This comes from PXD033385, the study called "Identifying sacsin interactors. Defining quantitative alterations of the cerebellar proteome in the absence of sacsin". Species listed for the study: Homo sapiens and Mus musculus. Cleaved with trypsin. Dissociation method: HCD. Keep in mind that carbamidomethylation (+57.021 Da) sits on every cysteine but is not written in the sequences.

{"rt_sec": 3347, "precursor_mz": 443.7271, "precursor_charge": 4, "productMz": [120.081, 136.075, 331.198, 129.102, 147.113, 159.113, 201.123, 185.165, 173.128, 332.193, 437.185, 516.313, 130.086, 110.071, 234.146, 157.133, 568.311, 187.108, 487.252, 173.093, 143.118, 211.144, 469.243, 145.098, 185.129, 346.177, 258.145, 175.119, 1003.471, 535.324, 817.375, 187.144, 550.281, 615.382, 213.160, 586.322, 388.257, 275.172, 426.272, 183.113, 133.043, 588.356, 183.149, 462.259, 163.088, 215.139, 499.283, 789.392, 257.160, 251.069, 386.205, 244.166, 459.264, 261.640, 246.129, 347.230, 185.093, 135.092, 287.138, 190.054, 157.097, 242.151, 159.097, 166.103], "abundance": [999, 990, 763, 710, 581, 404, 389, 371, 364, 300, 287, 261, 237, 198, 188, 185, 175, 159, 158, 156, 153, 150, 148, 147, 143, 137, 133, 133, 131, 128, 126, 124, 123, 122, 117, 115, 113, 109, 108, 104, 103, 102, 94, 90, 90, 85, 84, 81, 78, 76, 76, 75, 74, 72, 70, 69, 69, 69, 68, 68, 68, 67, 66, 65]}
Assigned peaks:
y1: 147.113
y2: 275.172
y3: 388.257
y4: 535.324
b2: 187.108
b9: 1003.471
y1-H2O: 129.102
y1-NH3: 130.086
y2-H2O: 257.160
y2-NH3: 258.145
a2: 159.113
imm. F: 120.081
imm. Y: 136.075
Match: SVTDSIRDEYAFLQK - high, 90%
Calculated monoisotopic mass: 1770.8788 Da
Precursor error: +0.3 ppm
Bonds covered: 6 of 14
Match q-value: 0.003
Measured neutral mass: 1770.879 Da
Order taken from the database: S1-V2, T3-E9, Y10-A11